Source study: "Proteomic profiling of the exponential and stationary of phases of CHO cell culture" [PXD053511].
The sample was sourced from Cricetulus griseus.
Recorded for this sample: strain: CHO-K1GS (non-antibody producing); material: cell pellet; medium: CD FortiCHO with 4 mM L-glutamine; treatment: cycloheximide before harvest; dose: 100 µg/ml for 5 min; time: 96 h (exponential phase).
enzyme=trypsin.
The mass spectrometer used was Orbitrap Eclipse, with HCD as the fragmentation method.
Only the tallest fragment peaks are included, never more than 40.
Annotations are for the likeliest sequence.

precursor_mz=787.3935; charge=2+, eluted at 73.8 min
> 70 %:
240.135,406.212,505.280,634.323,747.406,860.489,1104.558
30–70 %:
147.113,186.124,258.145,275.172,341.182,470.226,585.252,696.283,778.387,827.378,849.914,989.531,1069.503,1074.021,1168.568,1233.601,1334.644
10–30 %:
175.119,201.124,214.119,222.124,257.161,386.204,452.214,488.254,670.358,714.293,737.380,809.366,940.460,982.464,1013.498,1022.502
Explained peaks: 147.113 is y1; 222.124 is b2-18; 240.135 is b2; 257.161 is y2-18; 258.145 is y2-17; 275.172 is y2; 341.182 is b3; 406.212 is y3; 452.214 is b4-18; 470.226 is b4; 488.254 is y4-17; 505.280 is y4; 585.252 is b5; 634.323 is y5; 696.283 is b6-18; 714.293 is b6; 747.406 is y6; 778.387 is precursor-18^2+; 809.366 is b7-18; 827.378 is b7; 860.489 is y7; 940.460 is b8; 989.531 is y8; 1069.503 is b9; 1104.558 is y9; 1168.568 is b10; 1233.601 is y10; 1334.644 is y11
Putative IDs:
1. [-17.0265]-QKTEDELLEVMQK, very strong, 99%
Precursor error: +1.2 ppm
Intensity explained: 81%
Bond coverage: 11 of 12
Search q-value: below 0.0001
Order not fixed by the main ion series: Q1-K2